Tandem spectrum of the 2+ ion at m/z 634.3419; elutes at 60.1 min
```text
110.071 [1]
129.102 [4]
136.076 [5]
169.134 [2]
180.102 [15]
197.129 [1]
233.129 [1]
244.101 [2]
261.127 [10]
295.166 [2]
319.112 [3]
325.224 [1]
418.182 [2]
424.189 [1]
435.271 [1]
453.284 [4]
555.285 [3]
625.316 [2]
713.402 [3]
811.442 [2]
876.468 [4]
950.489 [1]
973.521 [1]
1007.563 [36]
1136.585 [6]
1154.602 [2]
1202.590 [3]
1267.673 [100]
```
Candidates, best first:
1. IM[+15.9949]PVKQPYYL (almost certain)
Mods: oxidation on M2
Molecular formula: C61H94N12O15S
Mass error: +0.8 ppm
Intensity explained: 82%
Bonds covered: 6 of 9
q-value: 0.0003
Source protein: Nonsense-mediated mRNA decay factor SMG7 (SMG7, Q92540)
Organism: Homo sapiens
Precursor neutral mass: 1266.669 Da
Stretches of unproven order: P3-V4, K5-Q6, P7-Y8
Explained peaks: 295.166: y2; 555.285: y4; 811.442: y6; 1007.563: y8; 1154.602: y9; 261.127: b2; 713.402: b6; 973.521: b8; 1136.585: b9; 197.129: b2-CH4SO; 233.129: a2; 1267.673: precursor; 325.224: int. PVK; 424.189: int. PYY; 453.284: int. PVKQ; 136.076: immonium Y

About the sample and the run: Sample source (organism): Homo sapiens. The sample: run type: fraction series; strain: SK-N-MC expressing HLA-A*02:01; material: cells; health: Ewing sarcoma; treatment: untreated; extract: HLA class I peptides (bb7.2 immunoprecipitation); fraction: 3. The peptides went into the measurement without being digested by a protease. Note that the instrument was Orbitrap Fusion.